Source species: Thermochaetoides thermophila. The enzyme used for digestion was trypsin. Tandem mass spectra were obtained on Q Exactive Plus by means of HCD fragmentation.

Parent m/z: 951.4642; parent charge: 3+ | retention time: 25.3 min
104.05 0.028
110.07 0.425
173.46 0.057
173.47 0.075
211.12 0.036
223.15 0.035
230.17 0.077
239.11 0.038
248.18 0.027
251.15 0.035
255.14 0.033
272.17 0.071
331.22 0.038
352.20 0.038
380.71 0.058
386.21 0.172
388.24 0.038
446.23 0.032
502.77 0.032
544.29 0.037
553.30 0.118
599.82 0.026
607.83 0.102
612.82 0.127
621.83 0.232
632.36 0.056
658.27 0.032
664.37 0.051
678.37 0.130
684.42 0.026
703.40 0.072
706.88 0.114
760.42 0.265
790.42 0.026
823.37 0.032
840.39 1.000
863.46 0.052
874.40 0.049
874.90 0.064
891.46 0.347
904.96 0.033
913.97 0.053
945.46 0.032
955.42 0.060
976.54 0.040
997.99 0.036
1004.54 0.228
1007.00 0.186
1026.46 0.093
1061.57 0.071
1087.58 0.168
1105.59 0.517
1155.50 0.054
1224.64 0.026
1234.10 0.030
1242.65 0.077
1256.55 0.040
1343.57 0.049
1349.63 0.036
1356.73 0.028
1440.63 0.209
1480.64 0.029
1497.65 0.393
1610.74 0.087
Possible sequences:
1. [TMT6plex]-TGPFAGMITHLGPSTEADPNQDNPR (prob. 99%)
Modified residues: a TMT 6/10/11-plex tag on the N-terminus; Molecular formula: C119[13C]4H191N34[15N]O41S; Monoisotopic mass: 2851.3762 Da; Mass error: -1.9 ppm; Share of listed intensity explained: 87%; Bonds covered: 19 of 24; Precursor neutral mass: 2851.371 Da; Stretches of unproven order: P3-F4, P19-D22, P24-R25
Labelled peaks:
104.05	imm(M)
110.07	imm(H)
211.12	internal TH-28
223.15	internal HL-28
230.17	tag ion
239.11	internal TH
251.15	internal HL
255.14	y2-17
272.17	y2
331.22	b1
352.20	internal ITH
386.21	y3
388.24	b2
612.82	b10-18^2+
621.83	b10^2+
632.36	b4
678.37	b11^2+
703.40	b5
706.88	b12^2+
760.42	b6
823.37	y7-17
840.39	y7
863.46	a7
874.40	y16^2+
874.90	y16^2+ isotope
891.46	b7
904.96	b16-18^2+
913.97	b16^2+
945.46	precursor-18^3+
955.42	y8
976.54	a8
997.99	b18-18^2+
1004.54	b8
1007.00	b18^2+
1026.46	y9
1087.58	b9-18
1105.59	b9
1155.50	y10
1224.64	b10-18
1234.10	b22^2+
1242.65	b10
1256.55	y11
1343.57	y12
1440.63	y13
1497.65	y14
1610.74	y15